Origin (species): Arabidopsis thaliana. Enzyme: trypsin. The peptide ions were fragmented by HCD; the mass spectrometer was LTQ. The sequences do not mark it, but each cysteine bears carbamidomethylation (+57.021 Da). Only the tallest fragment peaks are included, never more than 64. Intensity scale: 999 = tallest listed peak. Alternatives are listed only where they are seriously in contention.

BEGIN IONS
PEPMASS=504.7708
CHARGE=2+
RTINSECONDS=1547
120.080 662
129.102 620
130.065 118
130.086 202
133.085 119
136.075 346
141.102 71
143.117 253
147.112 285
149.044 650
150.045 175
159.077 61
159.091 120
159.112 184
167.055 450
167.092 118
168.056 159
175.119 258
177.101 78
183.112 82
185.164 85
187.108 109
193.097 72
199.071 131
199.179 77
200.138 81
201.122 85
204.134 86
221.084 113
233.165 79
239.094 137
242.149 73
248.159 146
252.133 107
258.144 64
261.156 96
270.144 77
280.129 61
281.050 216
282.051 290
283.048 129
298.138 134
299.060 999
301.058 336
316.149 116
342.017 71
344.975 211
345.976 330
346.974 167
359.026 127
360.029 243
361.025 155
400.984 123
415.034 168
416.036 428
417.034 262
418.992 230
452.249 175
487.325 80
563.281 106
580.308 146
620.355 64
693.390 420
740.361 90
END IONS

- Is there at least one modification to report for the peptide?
  Yes. The peptide carries the following: acetylation on the N-terminus.

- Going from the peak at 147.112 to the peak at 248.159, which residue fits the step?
  Delta = 101.047; match: threonine (T) (residue mass 101.048).

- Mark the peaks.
  Imm-F 120.080
y1-H2O 129.102
y6 693.390
y1 147.112
y1-NH3 130.086
y4 452.249
y2 248.159
y5 580.308
b3-H2O 298.138
b2-H2O 199.071
b3 316.149
y5-NH3 563.281

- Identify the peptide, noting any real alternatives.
  - [+42.0106]-SSVLQGFTK, probability 0.99

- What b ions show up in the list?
  b3.

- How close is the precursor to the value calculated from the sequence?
  Expected m/z 504.7717; deviation -1.7 ppm.

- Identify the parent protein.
  GDT1-like protein 4 (At1g25520, Q9C6M1), residues 2 to 10; the same sequence is also encoded elsewhere (other genes: 1).